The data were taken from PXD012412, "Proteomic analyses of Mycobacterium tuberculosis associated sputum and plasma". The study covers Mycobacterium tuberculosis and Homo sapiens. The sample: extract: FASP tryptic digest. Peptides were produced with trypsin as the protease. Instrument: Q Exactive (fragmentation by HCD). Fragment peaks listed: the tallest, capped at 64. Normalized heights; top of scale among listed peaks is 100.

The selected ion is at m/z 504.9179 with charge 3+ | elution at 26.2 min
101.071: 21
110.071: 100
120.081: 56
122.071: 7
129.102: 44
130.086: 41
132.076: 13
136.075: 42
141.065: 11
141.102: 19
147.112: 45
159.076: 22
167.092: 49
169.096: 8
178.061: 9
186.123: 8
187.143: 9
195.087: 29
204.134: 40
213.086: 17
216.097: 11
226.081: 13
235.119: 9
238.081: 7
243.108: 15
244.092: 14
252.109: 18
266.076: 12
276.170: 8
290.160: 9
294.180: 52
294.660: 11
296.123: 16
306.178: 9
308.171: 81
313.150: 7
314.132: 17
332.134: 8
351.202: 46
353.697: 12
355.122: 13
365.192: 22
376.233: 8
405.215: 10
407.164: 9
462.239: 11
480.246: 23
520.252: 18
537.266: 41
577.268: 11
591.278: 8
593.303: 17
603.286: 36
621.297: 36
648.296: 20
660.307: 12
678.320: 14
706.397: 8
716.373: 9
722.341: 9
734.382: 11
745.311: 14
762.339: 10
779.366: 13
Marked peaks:
147.112 → y1
294.180 → y2
480.246 → y3
537.266 → y4
779.366 → y6
603.286 → y10(2+)
308.171 → b3
520.252 → b5
621.297 → b6
734.382 → b7
129.102 → y1-H2O
130.086 → y1-NH3
276.170 → y2-H2O
648.296 → y5-NH3
762.339 → y6-NH3
290.160 → b3-H2O
716.373 → b7-H2O
593.303 → a6
167.092 → internal GH-CO
195.087 → internal GH
213.086 → internal PD
216.097 → internal GE(+57.02)-CO
226.081 → internal GE(+57.02)-H2O
235.119 → internal HP
243.108 → internal NQ
244.092 → internal GE(+57.02)
296.123 → internal PDT-H2O
314.132 → internal PDT
407.164 → internal GHPD
101.071 → imm. Q
110.071 → imm. H
120.081 → imm. F
First choice: LGHPDTLNQGE(+57.02)FK
ID confidence: 75%
Next best: other 25%
Measured neutral mass: 1511.732 Da